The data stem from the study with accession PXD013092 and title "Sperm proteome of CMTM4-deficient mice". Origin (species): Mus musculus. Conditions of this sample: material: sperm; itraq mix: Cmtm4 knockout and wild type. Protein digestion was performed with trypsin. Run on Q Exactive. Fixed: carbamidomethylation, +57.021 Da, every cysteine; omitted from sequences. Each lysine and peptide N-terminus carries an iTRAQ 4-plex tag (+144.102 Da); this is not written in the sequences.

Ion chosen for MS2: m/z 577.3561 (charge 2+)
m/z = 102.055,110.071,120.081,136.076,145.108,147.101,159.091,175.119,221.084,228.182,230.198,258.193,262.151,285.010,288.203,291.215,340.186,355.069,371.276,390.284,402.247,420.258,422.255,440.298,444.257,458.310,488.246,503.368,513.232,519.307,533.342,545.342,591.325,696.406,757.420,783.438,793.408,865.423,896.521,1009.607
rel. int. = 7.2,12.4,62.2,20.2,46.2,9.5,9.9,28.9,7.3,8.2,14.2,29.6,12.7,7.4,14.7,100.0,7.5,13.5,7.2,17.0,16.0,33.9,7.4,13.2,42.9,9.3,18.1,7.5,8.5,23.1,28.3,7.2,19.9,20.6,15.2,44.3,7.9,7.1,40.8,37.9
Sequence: LLSYLEK
ID confidence: 0.95
Monoisotopic mass: 1152.6998 Da | Matched intensity: 51% | Order taken from the database: none
Fragment ions: 291.22 -> y1 +K | 420.26 -> y2 +E | 533.34 -> y3 +L | 696.41 -> y4 +Y | 783.44 -> y5 +S | 896.52 -> y6 +L | 258.19 -> b1 +L | 371.28 -> b2 +L | 458.31 -> b3 +S | 402.25 -> y2-H2O | 440.30 -> b3-H2O | 230.20 -> a1 | 102.06 -> imm. E | 136.08 -> imm. Y | 145.11 -> whole tag